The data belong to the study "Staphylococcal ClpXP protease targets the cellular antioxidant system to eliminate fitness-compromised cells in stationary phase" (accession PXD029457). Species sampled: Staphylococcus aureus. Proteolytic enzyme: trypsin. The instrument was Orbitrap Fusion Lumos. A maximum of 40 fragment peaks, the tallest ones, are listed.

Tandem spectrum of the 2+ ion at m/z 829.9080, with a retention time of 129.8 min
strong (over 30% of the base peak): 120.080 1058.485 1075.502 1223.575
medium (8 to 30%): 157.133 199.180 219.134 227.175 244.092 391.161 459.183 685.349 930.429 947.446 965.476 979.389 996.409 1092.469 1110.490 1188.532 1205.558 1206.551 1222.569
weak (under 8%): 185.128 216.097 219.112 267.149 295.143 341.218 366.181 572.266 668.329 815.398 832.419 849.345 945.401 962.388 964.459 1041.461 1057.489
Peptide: LINTNEFDQFFAIS, 50%; or IINTNEFDQFFAIS, 50%
The I/L forms fit the peaks equally well.
Neutral mass: 1657.801 Da
Peaks accounted for for the leading candidate:
imm(F)	120.080
internal AI-CO	157.133
internal AI	185.128
a2	199.180
internal NT	216.097
internal FA	219.112
y2	219.134
b2	227.175
internal NE	244.092
internal FF-CO	267.149
internal FF	295.143
b3	341.218
internal FFA	366.181
internal NEF	391.161
internal NTNE	459.183
b6-NH3	668.329
b6	685.349
b7-NH3	815.398
b7	832.419
b8	947.446
b9-H2O	1057.489
b9-NH3	1058.485
b9	1075.502
b10	1222.569